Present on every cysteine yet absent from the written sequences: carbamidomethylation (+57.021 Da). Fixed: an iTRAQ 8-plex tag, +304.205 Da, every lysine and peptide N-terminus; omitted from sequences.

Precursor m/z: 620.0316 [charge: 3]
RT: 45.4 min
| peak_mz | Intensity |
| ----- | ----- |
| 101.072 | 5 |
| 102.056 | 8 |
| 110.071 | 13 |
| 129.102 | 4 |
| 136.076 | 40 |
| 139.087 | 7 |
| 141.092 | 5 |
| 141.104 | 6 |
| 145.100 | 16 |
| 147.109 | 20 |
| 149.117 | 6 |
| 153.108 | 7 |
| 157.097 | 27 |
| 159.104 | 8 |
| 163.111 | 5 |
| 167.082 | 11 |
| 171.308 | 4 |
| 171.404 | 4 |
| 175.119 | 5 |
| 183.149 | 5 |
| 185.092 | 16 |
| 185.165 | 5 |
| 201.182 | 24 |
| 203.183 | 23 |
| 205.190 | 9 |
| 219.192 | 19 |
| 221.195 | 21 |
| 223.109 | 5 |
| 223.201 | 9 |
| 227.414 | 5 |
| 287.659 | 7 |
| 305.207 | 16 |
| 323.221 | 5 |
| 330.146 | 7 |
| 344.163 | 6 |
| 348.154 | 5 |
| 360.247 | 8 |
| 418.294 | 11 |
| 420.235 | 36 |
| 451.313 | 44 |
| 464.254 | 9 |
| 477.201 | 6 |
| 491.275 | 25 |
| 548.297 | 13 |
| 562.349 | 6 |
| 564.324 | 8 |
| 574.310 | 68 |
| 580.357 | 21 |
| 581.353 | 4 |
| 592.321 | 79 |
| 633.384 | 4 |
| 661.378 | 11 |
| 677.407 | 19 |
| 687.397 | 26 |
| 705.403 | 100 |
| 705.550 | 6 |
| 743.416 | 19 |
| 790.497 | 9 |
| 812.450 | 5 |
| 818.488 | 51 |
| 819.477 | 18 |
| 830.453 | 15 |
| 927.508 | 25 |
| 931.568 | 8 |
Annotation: y1 +K = 451.313, y2 +E = 580.357, y3 +Y = 743.416, y4 +S = 830.453, y5 +P = 927.508, y5^2 = 464.254, b1 +D = 420.235, b2 +A = 491.275, b3 +T = 592.321, b4 +L = 705.403, b5 +L = 818.488, b6 +L = 931.568, y2-H2O = 562.349, y4-H2O = 812.450, b3-H2O = 574.310, b4-H2O = 687.397, a3 = 564.324, a4 = 677.407, a5 = 790.497, int PS-CO = 157.097, int PS-H2O = 167.082, int PS = 185.092, int PSY = 348.154, immonium E = 102.056, immonium Y = 136.076
Sequences that fit:
  DATLLLPSYEK (0.99)
Modifications: only the fixed ones
Chemical formula: C71[13C]14H140N18[15N]2O25
Precursor error: +1.1 ppm
Explained intensity: 65%
Bond coverage: 10 of 10
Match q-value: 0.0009
Protein: E3 ubiquitin-protein ligase (DTX3, A0A8C2XXC0)
Protein positions: 262-272
Observed mass: 1857.073 Da
Residues the ladder does not order: none

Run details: Species sampled: Capra hircus. Sample conditions: strain: Anhui white goat; material: ovary; itraq mix: prepubertal and pubertal ovaries. Proteins were subjected to digestion with trypsin. Measured on Q Exactive HF.